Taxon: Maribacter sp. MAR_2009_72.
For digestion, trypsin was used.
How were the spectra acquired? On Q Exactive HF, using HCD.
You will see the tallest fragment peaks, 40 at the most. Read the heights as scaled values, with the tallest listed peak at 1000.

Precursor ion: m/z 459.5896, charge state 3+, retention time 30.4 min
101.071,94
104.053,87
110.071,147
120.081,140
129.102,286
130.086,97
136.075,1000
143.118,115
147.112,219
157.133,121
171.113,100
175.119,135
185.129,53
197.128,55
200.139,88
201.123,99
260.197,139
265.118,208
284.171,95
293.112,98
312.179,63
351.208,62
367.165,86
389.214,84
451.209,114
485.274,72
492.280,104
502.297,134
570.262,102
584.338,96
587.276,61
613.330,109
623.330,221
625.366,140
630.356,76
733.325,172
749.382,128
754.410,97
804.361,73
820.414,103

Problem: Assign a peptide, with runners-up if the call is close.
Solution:
1. NLKEVYQLNQK (99%)

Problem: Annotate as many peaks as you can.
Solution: immonium Q at 101.071, y(1)-18 at 129.102, y(1)-17 at 130.086, immonium Y at 136.075, y(1) at 147.112, a(2) at 200.139, y(3) at 389.214, b(4) at 485.274, y(4) at 502.297, b(5) at 584.338, y(5)-17 at 613.330, y(5) at 630.356

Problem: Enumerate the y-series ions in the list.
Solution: y1, y3, y4 and y5.

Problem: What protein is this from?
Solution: Adenylate kinase (adk, A0A1H4N3L5, Maribacter dokdonensis), residues 167 to 177.

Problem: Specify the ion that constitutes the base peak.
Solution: The signal at m/z 136.075 corresponds to immonium Y, namely the immonium ion of tyrosine.

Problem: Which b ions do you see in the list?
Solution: b4 and b5.